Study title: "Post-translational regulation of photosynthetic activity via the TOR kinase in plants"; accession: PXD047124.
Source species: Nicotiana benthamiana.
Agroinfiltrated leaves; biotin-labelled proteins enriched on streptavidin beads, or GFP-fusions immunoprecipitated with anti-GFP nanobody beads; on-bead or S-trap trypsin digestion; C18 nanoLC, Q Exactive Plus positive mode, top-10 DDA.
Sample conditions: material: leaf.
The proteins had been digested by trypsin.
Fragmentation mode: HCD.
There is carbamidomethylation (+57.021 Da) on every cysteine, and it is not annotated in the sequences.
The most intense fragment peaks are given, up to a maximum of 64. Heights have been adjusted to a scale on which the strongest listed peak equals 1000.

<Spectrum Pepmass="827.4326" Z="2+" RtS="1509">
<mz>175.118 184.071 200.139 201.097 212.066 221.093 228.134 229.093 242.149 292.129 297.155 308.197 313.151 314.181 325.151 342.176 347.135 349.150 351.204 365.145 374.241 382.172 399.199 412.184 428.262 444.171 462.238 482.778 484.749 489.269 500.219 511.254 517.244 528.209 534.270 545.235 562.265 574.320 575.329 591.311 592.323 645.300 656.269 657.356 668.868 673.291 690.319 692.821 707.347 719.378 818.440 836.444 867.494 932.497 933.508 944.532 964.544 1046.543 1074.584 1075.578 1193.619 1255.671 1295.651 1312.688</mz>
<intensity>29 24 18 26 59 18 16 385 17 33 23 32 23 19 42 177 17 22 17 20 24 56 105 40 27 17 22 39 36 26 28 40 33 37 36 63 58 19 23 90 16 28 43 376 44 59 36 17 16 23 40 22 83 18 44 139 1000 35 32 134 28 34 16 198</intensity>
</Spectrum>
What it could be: {"NNIGYQPPIPADQVK": "99%"}
Mods: none; Chemical formula: C74H116N20O23; Calculated mass: 1652.8522 Da; Share of listed intensity explained: 80%; Cleavages seen: 9 of 14
Explained peaks:
| m/z | ion |
|---|---|
| 374.24 | y3 |
| 489.27 | y4 |
| 657.36 | y6 |
| 867.49 | y8 |
| 964.54 | y9 |
| 482.78 | y9++ |
| 1255.67 | y11 |
| 1312.69 | y12 |
| 229.09 | b2 |
| 342.18 | b3 |
| 399.20 | b4 |
| 562.27 | b5 |
| 690.32 | b6 |
| 1074.58 | y10-H2O |
| 1075.58 | y10-NH3 |
| 1295.65 | y12-NH3 |
| 212.07 | b2-NH3 |
| 325.15 | b3-NH3 |
| 382.17 | b4-NH3 |
| 545.24 | b5-NH3 |
| 673.29 | b6-NH3 |
| 201.10 | a2 |
| 314.18 | a3 |
| 534.27 | a5 |
| 818.44 | precursor-H2O++ |
| 200.14 | NI-CO internal |
| 221.09 | GY internal |
| 228.13 | NI internal |
| 292.13 | YQ internal |
| 308.20 | PPI internal |
| 349.15 | GYQ internal |
| 412.18 | PADQ internal |
| 462.24 | IGYQ internal |
| 511.25 | PADQV internal |
| 591.31 | PPIPAD internal |